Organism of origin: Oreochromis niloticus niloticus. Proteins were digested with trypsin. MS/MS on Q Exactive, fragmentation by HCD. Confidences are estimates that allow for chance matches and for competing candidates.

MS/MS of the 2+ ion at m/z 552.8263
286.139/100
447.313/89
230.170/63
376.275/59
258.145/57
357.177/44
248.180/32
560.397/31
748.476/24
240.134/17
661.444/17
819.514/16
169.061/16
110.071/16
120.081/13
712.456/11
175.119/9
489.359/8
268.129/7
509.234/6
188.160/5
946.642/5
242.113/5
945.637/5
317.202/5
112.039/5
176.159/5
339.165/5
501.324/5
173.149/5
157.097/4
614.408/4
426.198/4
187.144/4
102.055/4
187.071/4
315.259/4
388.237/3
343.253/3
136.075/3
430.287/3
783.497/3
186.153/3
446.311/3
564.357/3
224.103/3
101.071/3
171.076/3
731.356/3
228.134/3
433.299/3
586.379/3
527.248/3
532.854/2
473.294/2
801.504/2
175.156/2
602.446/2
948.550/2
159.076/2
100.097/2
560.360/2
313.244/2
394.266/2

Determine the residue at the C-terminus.
Lysine, i.e. K.

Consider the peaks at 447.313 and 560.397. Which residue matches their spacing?
The gap amounts to 113.084; the matching residue is leucine or isoleucine (L/I) at residue mass 113.084.

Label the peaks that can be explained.
b3 286.139
y2 447.313
tag ion 230.170
y1 376.275
a3 258.145
b4 357.177
y3 560.397
y5 748.476
y4 661.444
y6 819.514
b2-H2O 169.061
b3-H2O 268.129
b4-H2O 339.165
internal GV 157.097
b5-H2O 426.198
a1 102.055
b2 187.071
y2-NH3 430.287
internal GVA 228.134
b6-H2O 527.248
y6-H2O 801.504
a2 159.076

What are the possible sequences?
(+42.01)-SGVASTLAK(+229.16)
Confidence: 0.99

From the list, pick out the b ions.
b2, b3 and b4.

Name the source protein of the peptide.
Calpain-1 catalytic subunit (CAPN11, I3JJW9), residues 2 to 10.